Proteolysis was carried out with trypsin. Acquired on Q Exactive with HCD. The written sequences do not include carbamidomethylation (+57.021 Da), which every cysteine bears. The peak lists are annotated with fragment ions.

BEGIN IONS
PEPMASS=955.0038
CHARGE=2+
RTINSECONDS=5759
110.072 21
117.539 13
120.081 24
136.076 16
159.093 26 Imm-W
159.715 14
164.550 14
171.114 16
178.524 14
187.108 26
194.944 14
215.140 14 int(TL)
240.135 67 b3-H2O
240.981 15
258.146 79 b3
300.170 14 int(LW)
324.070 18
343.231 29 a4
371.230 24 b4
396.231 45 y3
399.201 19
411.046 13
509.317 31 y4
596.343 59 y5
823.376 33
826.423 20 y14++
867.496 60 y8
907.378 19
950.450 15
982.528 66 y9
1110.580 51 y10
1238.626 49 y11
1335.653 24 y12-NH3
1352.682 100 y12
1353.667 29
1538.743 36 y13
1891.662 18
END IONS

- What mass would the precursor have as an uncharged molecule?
  Evaluating 2 × (m/z − 1.00728) gives 1907.993 Da.

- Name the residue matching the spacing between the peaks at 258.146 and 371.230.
  Peak-to-peak difference 113.084; matches leucine or isoleucine (L/I), residue mass 113.084.

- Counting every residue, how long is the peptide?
  Length: 17 residues.

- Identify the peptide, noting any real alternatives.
  1) GSLLWNQQDGTLSLSQR[Label:13C(6)] (0.90)